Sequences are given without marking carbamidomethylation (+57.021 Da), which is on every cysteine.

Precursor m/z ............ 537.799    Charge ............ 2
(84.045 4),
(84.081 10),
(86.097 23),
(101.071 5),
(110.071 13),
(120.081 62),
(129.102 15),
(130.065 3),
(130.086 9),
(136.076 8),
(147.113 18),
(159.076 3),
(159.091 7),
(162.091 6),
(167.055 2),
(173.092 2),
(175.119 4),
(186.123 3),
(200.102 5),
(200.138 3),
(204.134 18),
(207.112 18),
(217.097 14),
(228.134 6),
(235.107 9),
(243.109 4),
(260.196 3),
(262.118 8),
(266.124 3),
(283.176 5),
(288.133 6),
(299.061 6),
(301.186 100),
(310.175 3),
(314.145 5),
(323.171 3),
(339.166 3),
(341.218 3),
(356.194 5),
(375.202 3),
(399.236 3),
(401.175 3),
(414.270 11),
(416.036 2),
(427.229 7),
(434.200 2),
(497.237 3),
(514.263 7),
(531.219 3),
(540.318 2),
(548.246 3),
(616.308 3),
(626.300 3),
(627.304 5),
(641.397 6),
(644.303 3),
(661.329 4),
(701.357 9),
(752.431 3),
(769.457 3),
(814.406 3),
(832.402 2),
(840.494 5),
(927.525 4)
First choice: FSAQNIIPGK
Confidence: firm, 99%
Other possibilities: none in contention
Theoretical neutral mass: 1073.5869 Da
Bond coverage: 9 of 9
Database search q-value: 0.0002
Observed mass: 1073.583 Da
Interpreted peaks: imm Q-NH3 (84.045), imm K-NH3 (84.081), imm L/I (86.097), imm Q (101.071), imm F (120.081), y1-H2O (129.102), y1-NH3 (130.086), y1 (147.113), SA internal (159.076), y2-H2O (186.123), AQ internal (200.102), NI-CO internal (200.138), y2 (204.134), a2 (207.112), b2-H2O (217.097), NI internal (228.134), b2 (235.107), QN internal (243.109), y3-H2O (283.176), b3-H2O (288.133), y3 (301.186), AQN internal (314.145), NII internal (341.218), QNI internal (356.194), SAQN internal (401.175), y4 (414.270), AQNI internal (427.229), b4 (434.200), b5-NH3 (531.219), b5 (548.246), y6 (641.397), b6-NH3 (644.303), b6 (661.329), y7-NH3 (752.431), y7 (769.457), y8 (840.494), y9 (927.525)

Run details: Organism(s): Segatella baroniae B14. Experimental condition: strain: B14; material: cells; medium: M2-B. Proteins were proteolysed with trypsin. Instrument used: Q Exactive HF. Fragmentation used: HCD.